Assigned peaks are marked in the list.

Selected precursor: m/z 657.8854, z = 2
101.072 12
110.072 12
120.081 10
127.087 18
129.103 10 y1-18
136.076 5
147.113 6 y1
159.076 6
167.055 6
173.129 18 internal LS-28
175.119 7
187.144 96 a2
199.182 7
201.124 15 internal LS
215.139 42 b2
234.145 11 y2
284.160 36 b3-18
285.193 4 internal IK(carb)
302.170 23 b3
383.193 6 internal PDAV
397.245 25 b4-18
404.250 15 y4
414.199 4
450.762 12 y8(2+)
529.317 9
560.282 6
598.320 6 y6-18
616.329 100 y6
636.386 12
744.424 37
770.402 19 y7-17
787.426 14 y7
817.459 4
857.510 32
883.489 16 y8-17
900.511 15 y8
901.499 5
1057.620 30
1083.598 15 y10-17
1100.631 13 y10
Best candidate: TLSIIK(carb)PDAVSK
Confidence in the match: very likely, 90%
PTMs: carbamylation on K6; Formula: C58H103N15O19; Monoisotopic mass: 1313.7555 Da; Matched intensity: 70%; Cleavages seen: 8 of 11; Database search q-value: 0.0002; Protein: Nucleoside diphosphate kinase (ndk, Q59636); Protein positions: 6-17; Order not fixed by the main ion series: T1-L2, P7-D8, A9-V10

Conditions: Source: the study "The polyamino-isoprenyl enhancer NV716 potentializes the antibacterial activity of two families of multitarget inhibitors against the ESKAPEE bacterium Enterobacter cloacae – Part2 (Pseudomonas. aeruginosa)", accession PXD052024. The sample was taken from Pseudomonas aeruginosa BWHPSA046. Sample details: strain: PAO1; material: total cell lysate; extract: streptavidin enrichment of desthiobiotin-clicked proteins. The protein sample was treated with trypsin for digestion. Instrument = Q Exactive Plus. These are deconvoluted peaks, so an ion of higher charge, the precursor included, can appear at its 1+ m/z.